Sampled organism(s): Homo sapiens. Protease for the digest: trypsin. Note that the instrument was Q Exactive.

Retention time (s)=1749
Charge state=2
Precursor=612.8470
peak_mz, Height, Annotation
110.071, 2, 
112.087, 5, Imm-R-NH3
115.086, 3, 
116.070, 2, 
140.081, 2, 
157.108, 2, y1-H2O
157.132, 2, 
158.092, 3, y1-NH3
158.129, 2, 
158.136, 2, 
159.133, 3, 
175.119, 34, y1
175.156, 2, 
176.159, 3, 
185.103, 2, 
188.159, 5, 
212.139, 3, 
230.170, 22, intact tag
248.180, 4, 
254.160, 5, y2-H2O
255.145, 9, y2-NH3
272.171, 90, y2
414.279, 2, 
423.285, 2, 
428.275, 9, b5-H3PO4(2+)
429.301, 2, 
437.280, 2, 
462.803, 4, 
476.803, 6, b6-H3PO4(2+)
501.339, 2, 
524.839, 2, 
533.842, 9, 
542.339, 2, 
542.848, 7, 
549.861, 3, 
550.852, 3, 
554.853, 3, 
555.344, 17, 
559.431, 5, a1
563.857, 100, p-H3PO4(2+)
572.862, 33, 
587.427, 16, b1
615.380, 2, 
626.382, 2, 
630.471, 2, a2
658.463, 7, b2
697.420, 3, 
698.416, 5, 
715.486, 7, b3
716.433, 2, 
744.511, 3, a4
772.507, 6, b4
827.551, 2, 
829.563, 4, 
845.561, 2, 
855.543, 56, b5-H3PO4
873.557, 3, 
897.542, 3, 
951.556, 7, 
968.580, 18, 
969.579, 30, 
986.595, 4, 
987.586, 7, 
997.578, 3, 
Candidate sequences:
#1 [+229.1629]-K[+229.1629]AGGT[+79.9663]PR, confident, 99%
Modifications: a TMT 6/10/11-plex tag on the N-terminus, a TMT 6/10/11-plex tag on K1 and phosphorylation on T5; Molecular formula: C44[13C]8H92N13[15N]2O16P; Theoretical neutral mass: 1223.6793 Da; Share of listed intensity explained: 64%; Cleavages seen: 6 of 6; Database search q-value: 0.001; Species: Homo sapiens